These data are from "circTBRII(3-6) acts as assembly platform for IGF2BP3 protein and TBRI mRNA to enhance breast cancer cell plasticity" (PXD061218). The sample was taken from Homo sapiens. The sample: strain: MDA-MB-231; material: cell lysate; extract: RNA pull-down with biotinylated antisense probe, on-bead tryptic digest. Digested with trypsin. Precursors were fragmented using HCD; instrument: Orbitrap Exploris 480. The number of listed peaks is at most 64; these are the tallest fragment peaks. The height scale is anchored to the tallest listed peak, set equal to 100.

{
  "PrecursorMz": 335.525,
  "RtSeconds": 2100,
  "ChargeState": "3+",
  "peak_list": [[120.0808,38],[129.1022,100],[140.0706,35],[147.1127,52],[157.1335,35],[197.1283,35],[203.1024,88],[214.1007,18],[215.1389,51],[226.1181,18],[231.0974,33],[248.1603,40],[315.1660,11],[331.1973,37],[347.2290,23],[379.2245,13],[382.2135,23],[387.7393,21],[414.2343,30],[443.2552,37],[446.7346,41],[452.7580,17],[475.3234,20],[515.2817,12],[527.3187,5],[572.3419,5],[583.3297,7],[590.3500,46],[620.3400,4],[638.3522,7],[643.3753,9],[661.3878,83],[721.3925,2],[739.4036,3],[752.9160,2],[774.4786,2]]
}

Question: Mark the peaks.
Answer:
ion	m/z
y1-H2O	129.10
a2	203.10
y6	661.39
y1	147.11
y5	590.35
y2	248.16
y8-H2O++	443.26
y6++	331.20
b2	231.10
ADKV internal	414.23
y3	347.23
y7++	387.74
y4	475.32
y7-NH3++	379.22
ADK internal	315.17
y6-H2O	643.38
y5-H2O	572.34
b7-H2O	739.40
y7	774.48

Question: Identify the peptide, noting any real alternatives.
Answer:
1. TELADKVTK (prob. 99%)

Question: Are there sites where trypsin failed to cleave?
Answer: Number missed: 1, directly after K6.

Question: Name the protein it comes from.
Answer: Myosin-9 (MYH9, P35579), residues 1269 to 1277.

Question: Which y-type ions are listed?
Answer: y1, y2, y3, y4, y5, y6 and y7.

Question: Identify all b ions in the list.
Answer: b2.